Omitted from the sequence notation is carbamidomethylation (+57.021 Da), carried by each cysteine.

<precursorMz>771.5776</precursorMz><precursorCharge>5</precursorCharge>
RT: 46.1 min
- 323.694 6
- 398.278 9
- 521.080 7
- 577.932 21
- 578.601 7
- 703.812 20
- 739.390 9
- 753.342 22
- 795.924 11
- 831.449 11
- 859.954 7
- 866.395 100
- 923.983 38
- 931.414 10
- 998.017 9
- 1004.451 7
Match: KGIVPEDPTLRPASEAGQFEPEVEEEEEDFRAPR [90%]
Modifications: none
Protein: Conserved hypothetical cytosolic protein (CCNA_03401, A0A0H3CET9)
Protein's organism: Caulobacter vibrioides
Measured neutral mass: 3852.852 Da
Stretches of unproven order: K1-V4, P5-D7, P8-E15, F19-E20, P21-E22, E24-D29, F30-R34
Peak assignments:
y5++: 323.694
y11++: 703.812
y12++: 753.342
y14++: 866.395
y14+++: 577.932
y16++: 1004.451
b4: 398.278
b7: 739.390
b15++: 795.924
b16++: 831.449
b17++: 859.954
b18++: 923.983

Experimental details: The biological source of the sample is Caulobacter vibrioides. Conditions of this sample: strain: NA1000 derivative; material: cells; extract: anti-FLAG co-immunoprecipitation after formaldehyde crosslinking. The digest was prepared with trypsin. For these measurements the instrument was Q Exactive Plus and fragmentation was done by HCD.